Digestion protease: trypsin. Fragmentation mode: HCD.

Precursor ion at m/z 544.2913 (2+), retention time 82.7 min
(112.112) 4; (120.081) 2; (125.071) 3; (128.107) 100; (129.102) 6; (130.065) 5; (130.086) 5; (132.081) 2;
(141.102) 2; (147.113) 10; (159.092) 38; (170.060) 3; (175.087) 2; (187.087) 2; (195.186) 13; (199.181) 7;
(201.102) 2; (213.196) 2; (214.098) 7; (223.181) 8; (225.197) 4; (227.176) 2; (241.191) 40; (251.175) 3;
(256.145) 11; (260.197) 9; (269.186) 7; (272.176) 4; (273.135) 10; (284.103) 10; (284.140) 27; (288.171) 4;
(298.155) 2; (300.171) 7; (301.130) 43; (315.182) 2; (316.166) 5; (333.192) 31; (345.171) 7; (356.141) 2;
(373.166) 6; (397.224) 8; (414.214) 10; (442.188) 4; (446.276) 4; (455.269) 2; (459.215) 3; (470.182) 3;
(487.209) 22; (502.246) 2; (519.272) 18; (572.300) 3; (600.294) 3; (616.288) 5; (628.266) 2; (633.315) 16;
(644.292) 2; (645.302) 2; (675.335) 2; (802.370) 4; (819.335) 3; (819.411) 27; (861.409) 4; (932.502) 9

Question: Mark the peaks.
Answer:
ion	m/z
y1	147.113
y2	333.192
y3	519.272
y4	633.315
b2	269.186
b3	455.269
y1-H2O	129.102
y1-NH3	130.086
y2-H2O	315.182
y2-NH3	316.166
y3-NH3	502.246
y4-NH3	616.288
y5-NH3	802.370
b2-H2O	251.175
a1	128.107
a2	241.191
internal LW-CO	272.176
internal WN-CO	273.135
internal LW	300.171
internal WN	301.130
internal WW-CO	345.171
internal WW	373.166
internal LWN	414.214
internal WNW	487.209
internal LWNW	600.294
imm. W	159.092

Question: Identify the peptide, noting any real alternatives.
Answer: (ac)-LLWNWWK - 99%

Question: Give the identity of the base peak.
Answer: The m/z 128.107 peak is a1, meaning the first residue (L), charge 1+, minus CO.

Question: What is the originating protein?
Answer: Steroid 21-hydroxylase (CYP21A2, P08686), residues 18 to 24.

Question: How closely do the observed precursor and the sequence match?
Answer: The computed m/z is 544.2898; the error is therefore +2.7 ppm.

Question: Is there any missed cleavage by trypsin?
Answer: None.